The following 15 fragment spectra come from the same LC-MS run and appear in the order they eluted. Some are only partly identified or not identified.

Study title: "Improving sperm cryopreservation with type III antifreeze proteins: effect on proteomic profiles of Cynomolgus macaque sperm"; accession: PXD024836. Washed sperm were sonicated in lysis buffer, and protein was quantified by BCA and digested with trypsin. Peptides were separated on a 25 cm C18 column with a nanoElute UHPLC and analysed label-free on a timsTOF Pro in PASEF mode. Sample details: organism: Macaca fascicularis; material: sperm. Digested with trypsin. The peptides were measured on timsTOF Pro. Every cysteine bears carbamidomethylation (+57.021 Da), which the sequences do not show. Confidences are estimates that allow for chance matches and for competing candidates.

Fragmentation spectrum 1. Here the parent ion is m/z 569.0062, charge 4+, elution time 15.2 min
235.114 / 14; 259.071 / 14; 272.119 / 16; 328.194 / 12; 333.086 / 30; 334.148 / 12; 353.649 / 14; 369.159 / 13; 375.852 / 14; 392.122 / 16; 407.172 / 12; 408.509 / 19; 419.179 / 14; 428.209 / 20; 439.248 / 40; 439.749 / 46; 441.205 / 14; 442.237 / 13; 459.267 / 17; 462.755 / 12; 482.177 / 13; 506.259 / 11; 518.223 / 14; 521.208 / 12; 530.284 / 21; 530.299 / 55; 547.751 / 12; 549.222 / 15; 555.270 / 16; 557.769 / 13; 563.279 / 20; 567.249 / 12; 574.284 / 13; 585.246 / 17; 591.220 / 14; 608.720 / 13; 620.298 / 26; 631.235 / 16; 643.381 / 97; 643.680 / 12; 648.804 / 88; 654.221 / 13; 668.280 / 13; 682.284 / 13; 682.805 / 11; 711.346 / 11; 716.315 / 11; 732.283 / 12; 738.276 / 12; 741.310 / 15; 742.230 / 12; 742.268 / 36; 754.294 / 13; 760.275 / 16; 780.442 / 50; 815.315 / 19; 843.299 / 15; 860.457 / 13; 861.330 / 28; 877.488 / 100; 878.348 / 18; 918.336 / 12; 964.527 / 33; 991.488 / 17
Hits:
* QM(ox)EKDETVGDCSPHIANIGR - strong, 90%
Modifications: oxidation on M2
Monoisotopic mass: 2272.0212 Da
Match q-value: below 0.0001
Order not fixed by the main ion series: Q1-T7, D10-C11, N17-R20
Peak assignments: 459.267 y4; 530.299 y5; 643.381 y6; 780.442 y7; 877.488 y8; 439.248 y8^2; 964.527 y9; 620.298 y11^2; 648.804 y12^2; 878.348 b7; 328.194 y3-NH3; 442.237 y4-NH3; 860.457 y8-NH3; 259.071 b2-NH3; 631.235 b5-NH3; 760.275 b6-NH3; 861.330 b7-NH3; 738.276 b13-H2O^2; 333.086 int GDC; 482.177 int CSPH

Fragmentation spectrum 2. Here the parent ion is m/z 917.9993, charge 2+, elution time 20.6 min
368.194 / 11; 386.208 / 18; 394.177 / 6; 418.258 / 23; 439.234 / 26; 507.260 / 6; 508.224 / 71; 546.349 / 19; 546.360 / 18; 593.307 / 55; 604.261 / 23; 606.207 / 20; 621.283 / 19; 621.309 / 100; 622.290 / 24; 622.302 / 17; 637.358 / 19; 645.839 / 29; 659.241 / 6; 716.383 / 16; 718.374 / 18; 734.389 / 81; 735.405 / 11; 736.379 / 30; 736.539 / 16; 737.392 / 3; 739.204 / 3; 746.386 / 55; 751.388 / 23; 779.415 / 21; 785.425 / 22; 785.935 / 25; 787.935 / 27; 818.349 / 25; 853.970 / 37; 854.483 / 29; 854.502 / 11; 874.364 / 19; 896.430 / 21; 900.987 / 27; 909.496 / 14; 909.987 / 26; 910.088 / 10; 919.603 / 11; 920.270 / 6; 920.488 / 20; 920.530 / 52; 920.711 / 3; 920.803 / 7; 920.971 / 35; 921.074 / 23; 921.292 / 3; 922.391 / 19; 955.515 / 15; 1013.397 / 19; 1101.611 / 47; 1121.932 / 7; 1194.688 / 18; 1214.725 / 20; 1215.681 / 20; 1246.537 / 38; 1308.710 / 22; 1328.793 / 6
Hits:
* GAHQNIIPASTGAAKAVTK - strong, 90%
Modifications: none
Monoisotopic mass: 1834.0061 Da
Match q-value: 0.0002
Order not fixed by the main ion series: G1-A2, H3-Q4, P8-A14, A16-K19
Peak assignments: 418.258 y4; 546.360 y5; 1101.611 y12; 1214.725 y13; 853.970 y17^2; 394.177 b4; 508.224 b5; 621.309 b6; 734.389 b7; 716.383 b7-H2O; 736.379 b16-NH3^2; 785.425 b17-H2O^2; 785.935 b17-NH3^2; 593.307 a6; 909.496 prec-NH3^2

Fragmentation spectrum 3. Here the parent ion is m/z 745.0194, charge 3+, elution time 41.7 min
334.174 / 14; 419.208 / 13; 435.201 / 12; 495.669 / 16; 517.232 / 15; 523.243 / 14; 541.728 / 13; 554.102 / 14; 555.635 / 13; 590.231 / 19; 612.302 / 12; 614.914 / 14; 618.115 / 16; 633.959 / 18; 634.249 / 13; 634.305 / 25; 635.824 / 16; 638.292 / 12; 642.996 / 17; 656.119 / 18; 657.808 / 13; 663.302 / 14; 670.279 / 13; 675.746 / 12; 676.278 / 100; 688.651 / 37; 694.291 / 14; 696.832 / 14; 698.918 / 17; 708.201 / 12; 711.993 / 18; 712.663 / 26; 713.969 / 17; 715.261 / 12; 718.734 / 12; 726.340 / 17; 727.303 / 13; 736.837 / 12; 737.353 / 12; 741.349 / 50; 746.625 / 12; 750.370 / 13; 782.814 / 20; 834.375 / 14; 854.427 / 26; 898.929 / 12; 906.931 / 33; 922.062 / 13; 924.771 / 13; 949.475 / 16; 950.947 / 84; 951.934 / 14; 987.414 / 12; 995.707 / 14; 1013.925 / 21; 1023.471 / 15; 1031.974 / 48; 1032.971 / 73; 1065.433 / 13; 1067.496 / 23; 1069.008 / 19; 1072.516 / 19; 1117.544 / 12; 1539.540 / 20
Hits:
* VAYSLNGHEFNFIHDVNEK - strong, 90%
Modifications: none
Monoisotopic mass: 2232.0600 Da
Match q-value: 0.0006
Order not fixed by the main ion series: L5-F12, H14-K19
Peak assignments: 741.349 y6; 854.427 y7; 906.931 y15^2; 1031.974 y17^2; 1067.496 y18^2; 334.174 b3; 419.208 y7-NH3^2; 1023.471 y17-NH3^2

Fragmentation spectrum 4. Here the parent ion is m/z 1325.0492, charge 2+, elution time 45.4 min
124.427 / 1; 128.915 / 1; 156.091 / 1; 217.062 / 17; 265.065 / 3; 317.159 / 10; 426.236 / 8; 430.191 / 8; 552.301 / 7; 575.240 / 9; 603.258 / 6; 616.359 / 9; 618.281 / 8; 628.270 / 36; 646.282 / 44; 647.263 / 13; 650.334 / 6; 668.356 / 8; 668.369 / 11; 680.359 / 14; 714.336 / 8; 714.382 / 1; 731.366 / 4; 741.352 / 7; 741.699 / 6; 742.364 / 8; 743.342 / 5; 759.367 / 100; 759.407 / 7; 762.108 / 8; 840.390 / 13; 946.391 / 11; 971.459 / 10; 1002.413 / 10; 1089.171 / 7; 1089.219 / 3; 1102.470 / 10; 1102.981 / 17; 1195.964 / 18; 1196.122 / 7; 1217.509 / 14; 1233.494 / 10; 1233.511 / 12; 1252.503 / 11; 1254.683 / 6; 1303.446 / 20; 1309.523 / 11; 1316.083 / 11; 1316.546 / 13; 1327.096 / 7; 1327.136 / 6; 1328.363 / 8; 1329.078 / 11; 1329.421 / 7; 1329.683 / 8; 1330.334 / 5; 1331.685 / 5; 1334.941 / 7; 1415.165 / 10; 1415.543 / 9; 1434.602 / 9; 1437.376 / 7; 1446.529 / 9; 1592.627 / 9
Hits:
* LACTAELPNSCNTDFDCQEYLK - strong, 90%
Modifications: only the fixed ones
Monoisotopic mass: 2648.1193 Da
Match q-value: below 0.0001
Order not fixed by the main ion series: L1-E6, P8-S10, N12-D14, F15-D16, E19-K22
Peak assignments: 552.301 y4; 680.359 y5; 840.390 y6; 1102.470 y8; 1592.627 y12; 1002.413 y16^2; 646.282 b6; 759.367 b7; 1217.509 b11; 628.270 b6-H2O; 741.352 b7-H2O; 317.159 a3; 1316.546 prec-NH3^2

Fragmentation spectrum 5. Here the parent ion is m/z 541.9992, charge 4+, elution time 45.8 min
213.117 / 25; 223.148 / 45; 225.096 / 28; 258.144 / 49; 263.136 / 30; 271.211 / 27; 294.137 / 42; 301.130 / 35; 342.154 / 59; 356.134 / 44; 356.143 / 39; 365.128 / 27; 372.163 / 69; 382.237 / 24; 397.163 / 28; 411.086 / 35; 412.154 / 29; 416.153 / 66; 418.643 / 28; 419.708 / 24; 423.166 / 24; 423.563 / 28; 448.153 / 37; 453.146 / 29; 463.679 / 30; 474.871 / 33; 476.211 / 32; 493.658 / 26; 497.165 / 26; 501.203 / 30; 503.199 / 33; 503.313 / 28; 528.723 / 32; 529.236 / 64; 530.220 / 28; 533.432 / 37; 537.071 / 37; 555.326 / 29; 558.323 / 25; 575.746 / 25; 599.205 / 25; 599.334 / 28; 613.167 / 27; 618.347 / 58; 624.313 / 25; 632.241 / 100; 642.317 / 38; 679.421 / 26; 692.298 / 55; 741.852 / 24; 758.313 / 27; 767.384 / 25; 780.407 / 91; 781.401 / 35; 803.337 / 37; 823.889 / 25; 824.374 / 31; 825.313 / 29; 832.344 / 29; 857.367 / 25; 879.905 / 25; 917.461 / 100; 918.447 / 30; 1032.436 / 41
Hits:
* MSHFEPNEYIHYDLLEK - strong, 90%
Modifications: none
Monoisotopic mass: 2163.9935 Da
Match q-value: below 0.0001
Order not fixed by the main ion series: M1-H3, P6-I10, Y12-D13, L14-K17
Peak assignments: 780.407 y6; 917.461 y7; 767.384 y12^2; 356.143 b3; 503.199 b4; 632.241 b5; 832.344 b13^2; 258.144 y2-H2O; 599.334 y5-H2O; 825.313 b7-H2O; 372.163 int SHF; 416.153 int HYD; 501.203 int SHFE; 529.236 int IHYD

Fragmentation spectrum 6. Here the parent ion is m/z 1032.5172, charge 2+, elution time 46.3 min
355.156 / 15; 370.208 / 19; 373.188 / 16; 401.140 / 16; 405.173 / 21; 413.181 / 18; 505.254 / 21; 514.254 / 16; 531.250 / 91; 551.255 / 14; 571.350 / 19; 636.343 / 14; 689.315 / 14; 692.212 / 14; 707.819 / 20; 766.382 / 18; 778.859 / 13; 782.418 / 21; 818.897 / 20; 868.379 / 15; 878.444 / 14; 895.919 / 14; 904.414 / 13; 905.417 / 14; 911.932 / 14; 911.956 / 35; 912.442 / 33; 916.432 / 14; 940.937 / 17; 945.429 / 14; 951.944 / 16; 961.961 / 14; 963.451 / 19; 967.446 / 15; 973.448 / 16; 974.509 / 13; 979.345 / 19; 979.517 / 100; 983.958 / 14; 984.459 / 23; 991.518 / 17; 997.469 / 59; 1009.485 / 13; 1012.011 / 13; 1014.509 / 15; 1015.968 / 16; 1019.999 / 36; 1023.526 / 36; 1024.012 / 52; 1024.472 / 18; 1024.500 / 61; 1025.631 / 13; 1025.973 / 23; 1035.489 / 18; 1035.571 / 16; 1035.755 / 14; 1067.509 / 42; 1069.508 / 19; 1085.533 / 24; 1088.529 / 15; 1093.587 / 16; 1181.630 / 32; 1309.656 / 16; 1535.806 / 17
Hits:
* LQMGTPQESLPTYTQTLR - weak, 60%
Peak assignments: 979.517 y8; 911.956 y16^2; 373.188 b3; 531.250 b5; 1085.533 b10; 413.181 b4-NH3; 868.379 b8-NH3; 1067.509 b10-H2O; 1023.526 prec-H2O^2; 1024.012 prec-NH3^2

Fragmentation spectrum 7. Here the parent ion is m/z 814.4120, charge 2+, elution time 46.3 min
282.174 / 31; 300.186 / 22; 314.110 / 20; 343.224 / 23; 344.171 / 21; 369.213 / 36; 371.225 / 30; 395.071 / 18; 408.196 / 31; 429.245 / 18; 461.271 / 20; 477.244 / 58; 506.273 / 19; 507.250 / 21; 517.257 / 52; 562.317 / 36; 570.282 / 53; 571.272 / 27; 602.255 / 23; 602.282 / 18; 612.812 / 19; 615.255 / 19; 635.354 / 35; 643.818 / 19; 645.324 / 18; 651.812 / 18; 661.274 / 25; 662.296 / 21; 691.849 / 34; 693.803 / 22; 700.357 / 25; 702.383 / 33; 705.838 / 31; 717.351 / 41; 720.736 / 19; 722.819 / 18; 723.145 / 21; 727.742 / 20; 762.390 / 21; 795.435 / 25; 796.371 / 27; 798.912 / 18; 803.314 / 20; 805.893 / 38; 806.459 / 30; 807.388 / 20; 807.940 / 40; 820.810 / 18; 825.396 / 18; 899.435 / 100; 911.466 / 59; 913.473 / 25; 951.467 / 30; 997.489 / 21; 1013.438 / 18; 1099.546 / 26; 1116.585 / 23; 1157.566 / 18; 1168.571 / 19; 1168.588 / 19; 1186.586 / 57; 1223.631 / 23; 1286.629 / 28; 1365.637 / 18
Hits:
* DILNNFPHSIAMQK - strong, 90%
Modifications: none
Monoisotopic mass: 1626.8188 Da
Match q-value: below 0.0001
Order not fixed by the main ion series: D1-I2, P7-H8, S9-I10, A11-K14
Peak assignments: 477.244 y4; 911.466 y8; 1286.629 y11; 643.818 y11^2; 700.357 y12^2; 570.282 b5; 717.351 b6; 951.467 b8; 691.849 y12-NH3^2; 805.893 prec-NH3^2

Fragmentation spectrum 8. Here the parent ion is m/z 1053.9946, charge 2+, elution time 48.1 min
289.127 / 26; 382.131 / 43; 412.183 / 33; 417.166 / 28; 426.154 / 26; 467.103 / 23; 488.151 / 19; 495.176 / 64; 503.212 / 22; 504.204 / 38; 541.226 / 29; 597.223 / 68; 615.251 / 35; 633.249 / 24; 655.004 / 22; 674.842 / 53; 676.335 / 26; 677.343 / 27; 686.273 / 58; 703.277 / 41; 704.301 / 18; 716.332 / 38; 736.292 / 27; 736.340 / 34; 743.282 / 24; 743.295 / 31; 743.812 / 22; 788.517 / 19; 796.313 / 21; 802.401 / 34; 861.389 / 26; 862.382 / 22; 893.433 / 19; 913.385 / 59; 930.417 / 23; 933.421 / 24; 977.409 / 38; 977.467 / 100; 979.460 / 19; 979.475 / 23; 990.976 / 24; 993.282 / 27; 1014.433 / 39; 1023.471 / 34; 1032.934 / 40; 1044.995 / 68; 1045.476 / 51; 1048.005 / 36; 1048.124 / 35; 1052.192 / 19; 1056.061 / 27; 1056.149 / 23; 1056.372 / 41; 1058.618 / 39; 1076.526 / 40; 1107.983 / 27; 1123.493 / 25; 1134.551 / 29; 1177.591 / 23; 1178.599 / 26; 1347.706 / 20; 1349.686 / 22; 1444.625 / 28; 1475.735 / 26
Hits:
* QSGGSSQAGAVTVSDVQELMR - strong, 90%
Modifications: none
Monoisotopic mass: 2106.0011 Da
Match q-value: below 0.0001
Order not fixed by the main ion series: Q1-S5, A8-G9, A10-V11, S14-V16, Q17-R21
Peak assignments: 676.335 y5; 977.467 y8; 1076.526 y9; 1177.591 y10; 1347.706 y12; 1475.735 y14; 802.401 y15^2; 417.166 b5; 504.204 b6; 930.417 b11; 289.127 y2-NH3; 686.273 b8-NH3; 743.295 b9-NH3; 913.385 b11-NH3; 1014.433 b12-NH3; 1044.995 prec-H2O^2; 1045.476 prec-NH3^2; 1178.599 y10 M+1

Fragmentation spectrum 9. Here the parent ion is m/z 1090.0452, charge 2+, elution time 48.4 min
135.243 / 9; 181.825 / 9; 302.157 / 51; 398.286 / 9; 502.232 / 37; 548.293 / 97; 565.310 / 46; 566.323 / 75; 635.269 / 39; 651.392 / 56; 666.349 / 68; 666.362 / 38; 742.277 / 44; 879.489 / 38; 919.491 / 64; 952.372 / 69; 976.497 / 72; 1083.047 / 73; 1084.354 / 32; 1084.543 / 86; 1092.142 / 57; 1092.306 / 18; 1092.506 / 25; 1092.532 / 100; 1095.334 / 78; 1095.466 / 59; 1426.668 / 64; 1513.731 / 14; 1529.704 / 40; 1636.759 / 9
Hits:
* NLHSITGTLM(ox)TDTQFVSAVK - strong, 90%
Modifications: oxidation on M10
Monoisotopic mass: 2178.0991 Da
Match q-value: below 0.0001
Order not fixed by the main ion series: N1-L2, H3-I5, G7-M10, T11-D12, T13-Q14, F15-K20
Peak assignments: 879.489 y8; 548.293 y10^2; 1513.731 y14; 976.497 y18^2; 565.310 b5; 666.362 b6; 1084.543 b10; 1529.704 b14; 919.491 b9-H2O

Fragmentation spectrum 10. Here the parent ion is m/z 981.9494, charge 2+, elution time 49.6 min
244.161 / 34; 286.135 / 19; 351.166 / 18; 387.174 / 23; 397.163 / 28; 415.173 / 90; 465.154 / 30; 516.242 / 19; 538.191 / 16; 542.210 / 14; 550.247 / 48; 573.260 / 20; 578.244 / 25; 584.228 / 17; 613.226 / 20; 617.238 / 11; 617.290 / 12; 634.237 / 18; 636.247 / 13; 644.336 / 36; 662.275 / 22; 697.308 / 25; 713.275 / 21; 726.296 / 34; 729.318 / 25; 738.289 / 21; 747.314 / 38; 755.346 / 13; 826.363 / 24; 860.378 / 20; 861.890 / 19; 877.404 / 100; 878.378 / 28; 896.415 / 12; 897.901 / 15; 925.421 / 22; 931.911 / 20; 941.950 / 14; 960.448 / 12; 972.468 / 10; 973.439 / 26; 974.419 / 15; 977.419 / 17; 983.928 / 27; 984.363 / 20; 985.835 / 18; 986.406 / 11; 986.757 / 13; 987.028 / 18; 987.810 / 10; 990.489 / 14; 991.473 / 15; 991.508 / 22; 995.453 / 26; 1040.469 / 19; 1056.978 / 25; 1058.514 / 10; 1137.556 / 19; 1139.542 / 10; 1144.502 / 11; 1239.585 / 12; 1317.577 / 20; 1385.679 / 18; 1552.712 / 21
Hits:
* IGDEYFTFITECKDPK - strong, 90%
Modifications: only the fixed ones
Monoisotopic mass: 1961.9081 Da
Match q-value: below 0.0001
Order not fixed by the main ion series: G2-D3, E4-Y5, F6-T7, T10-D14, P15-K16
Peak assignments: 877.404 y7; 990.489 y8; 1137.556 y9; 1385.679 y11; 925.421 y15^2; 286.135 b3; 578.244 b5; 826.363 b7; 973.439 b8; 860.378 b14^2; 972.468 y8-H2O; 550.247 a5

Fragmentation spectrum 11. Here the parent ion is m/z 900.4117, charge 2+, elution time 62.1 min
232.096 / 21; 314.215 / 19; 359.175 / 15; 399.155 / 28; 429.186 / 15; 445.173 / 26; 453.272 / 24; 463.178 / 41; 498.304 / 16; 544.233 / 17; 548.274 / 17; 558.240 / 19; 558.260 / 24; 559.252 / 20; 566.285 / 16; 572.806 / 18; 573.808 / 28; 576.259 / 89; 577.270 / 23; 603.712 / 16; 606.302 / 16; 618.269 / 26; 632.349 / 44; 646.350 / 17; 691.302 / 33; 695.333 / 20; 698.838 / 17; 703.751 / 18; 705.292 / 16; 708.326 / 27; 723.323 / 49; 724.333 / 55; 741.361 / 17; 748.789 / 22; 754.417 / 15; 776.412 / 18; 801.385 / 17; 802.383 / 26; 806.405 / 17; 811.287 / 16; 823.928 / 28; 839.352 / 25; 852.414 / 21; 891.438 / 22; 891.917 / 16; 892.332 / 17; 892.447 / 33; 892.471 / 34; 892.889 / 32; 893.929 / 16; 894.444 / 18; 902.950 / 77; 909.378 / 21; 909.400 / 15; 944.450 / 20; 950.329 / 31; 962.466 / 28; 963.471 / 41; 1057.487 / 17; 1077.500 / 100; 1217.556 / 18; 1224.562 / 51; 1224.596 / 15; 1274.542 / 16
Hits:
* EAFDLFDADGSGTIDVK - strong, 90%
Modifications: none
Monoisotopic mass: 1798.8261 Da
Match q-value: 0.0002
Order not fixed by the main ion series: E1-D4, G10-S11, G12-K17
Peak assignments: 632.349 y6; 776.412 y8; 891.438 y9; 962.466 y10; 1077.500 y11; 1224.562 y12; 463.178 b4; 576.259 b5; 723.323 b6; 909.400 b8; 944.450 y10-H2O; 445.173 b4-H2O; 558.260 b5-H2O; 695.333 a6; 891.917 prec-NH3^2

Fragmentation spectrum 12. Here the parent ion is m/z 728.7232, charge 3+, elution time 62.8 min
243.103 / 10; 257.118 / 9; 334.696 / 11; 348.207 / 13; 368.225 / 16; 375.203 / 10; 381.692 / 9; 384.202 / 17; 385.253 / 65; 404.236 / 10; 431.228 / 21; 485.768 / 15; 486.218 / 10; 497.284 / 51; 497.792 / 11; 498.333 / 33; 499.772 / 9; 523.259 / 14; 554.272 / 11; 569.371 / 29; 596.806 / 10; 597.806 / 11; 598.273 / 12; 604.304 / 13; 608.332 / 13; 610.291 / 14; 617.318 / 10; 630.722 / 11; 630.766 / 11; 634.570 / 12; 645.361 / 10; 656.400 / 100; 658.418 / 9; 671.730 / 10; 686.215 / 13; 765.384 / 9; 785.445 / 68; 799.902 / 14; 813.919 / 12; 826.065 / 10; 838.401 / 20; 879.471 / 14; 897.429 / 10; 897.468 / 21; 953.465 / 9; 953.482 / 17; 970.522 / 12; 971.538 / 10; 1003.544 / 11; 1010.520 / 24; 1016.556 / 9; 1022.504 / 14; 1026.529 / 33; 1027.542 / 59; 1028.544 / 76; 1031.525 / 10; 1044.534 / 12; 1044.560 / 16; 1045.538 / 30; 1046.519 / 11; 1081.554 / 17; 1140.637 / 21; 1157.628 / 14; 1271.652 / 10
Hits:
* VFHLPTTTFIGGQESALPLR - very strong, 99%
Modifications: none
Monoisotopic mass: 2183.1739 Da
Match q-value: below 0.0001
Order not fixed by the main ion series: V1-H3, P5-T8, P18-R20
Peak assignments: 385.253 y3; 498.333 y4; 569.371 y5; 656.400 y6; 785.445 y7; 970.522 y9; 485.768 y9^2; 1027.542 y10; 1140.637 y11; 384.202 b3; 497.284 b4; 897.468 b8; 1044.560 b9; 1157.628 b10; 1271.652 b12; 368.225 y3-NH3; 953.482 y9-NH3; 1010.520 y10-NH3; 879.471 b8-H2O; 1026.529 b9-H2O; 799.902 b15-NH3^2; 1028.544 y10 M+1

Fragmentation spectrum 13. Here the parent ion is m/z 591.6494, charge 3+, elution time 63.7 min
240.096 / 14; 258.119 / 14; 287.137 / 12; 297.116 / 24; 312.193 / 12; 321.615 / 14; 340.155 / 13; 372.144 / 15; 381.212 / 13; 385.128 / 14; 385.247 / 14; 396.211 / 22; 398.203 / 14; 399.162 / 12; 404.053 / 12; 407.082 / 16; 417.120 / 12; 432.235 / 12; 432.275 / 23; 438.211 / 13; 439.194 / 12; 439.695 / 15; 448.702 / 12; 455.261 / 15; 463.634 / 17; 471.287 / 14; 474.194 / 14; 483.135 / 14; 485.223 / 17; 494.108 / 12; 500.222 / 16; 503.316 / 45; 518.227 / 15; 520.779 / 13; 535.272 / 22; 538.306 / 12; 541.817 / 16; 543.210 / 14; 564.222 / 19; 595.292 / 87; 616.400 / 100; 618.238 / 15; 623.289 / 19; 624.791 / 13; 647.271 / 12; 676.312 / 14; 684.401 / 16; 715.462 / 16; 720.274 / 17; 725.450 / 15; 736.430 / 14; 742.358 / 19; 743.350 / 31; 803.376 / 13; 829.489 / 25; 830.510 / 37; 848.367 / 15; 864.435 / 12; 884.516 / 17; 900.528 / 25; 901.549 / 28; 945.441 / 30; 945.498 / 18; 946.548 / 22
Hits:
* ISVMGGEQAANVLATIAK - weak, 60%
Peak assignments: 432.275 y4; 503.316 y5; 616.400 y6; 715.462 y7; 541.817 y11-NH3^2

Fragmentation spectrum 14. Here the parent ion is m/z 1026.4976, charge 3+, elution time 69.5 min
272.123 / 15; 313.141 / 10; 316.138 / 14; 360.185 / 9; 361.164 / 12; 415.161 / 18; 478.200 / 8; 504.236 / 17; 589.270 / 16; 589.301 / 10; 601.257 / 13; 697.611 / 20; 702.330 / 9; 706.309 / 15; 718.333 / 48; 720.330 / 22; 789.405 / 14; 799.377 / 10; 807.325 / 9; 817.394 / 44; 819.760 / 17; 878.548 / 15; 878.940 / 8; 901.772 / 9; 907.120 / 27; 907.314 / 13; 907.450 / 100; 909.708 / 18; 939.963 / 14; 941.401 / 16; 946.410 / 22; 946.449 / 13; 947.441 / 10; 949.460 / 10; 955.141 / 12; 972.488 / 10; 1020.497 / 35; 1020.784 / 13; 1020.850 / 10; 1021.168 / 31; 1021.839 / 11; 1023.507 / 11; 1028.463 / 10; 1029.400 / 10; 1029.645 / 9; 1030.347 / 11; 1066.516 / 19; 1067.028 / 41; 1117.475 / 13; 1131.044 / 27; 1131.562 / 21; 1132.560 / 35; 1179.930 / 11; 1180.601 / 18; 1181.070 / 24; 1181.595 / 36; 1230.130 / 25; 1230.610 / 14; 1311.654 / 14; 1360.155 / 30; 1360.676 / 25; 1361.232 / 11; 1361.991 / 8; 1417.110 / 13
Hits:
* DVGSPYVVESTGVYLSIEAASNHISAGAQR - strong, 90%
Modifications: none
Monoisotopic mass: 3076.5102 Da
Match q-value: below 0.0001
Order not fixed by the main ion series: D1-V2, P5-Y6, S10-T11, G12-I17, E18-I24, S25-R30
Peak assignments: 589.301 y6; 1311.654 y13; 972.488 y19^2; 1066.516 y21^2; 1131.044 y22^2; 1180.601 y23^2; 1230.130 y24^2; 1360.155 y26^2; 955.141 y28^3; 272.123 b3; 718.333 b7; 817.394 b8; 946.449 b9; 1023.507 y10-NH3; 601.257 b6-H2O; 789.405 a8; 1020.497 prec-H2O^3; 1020.850 prec-NH3^3

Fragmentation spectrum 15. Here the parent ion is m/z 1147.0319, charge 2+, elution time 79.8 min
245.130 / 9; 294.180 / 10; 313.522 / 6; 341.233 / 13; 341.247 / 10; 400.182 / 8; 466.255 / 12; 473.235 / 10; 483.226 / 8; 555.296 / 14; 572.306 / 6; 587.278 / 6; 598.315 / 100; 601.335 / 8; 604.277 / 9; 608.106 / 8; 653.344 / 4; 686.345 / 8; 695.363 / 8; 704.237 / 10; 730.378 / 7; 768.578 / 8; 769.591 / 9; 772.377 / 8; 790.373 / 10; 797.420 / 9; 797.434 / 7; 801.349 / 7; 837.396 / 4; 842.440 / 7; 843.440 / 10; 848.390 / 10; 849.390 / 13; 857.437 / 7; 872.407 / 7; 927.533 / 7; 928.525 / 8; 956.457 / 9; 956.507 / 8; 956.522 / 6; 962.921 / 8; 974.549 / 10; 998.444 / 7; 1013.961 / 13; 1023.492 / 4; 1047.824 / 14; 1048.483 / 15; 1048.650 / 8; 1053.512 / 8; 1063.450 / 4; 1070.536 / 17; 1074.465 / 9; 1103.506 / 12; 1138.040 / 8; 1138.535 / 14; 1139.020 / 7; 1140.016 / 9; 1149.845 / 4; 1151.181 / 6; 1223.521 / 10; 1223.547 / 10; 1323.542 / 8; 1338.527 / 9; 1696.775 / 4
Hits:
* VVAVNDPFIDPEYMVYM(ox)FK - strong, 85%
Modifications: oxidation on M17
Monoisotopic mass: 2292.0847 Da
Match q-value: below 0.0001
Order not fixed by the main ion series: V1-V4, N5-D6, I9-D10, P11-V15, Y16-M17, F18-K19
Peak assignments: 294.180 y2; 604.277 y4; 1223.547 y9; 848.390 y13^2; 962.921 y15^2; 598.315 b6; 695.363 b7; 842.440 b8; 1070.536 b10; 466.255 b5-NH3; 1053.512 b10-NH3; 1138.040 prec-H2O^2; 1138.535 prec-NH3^2; 400.182 int AVND; 473.235 int DPFI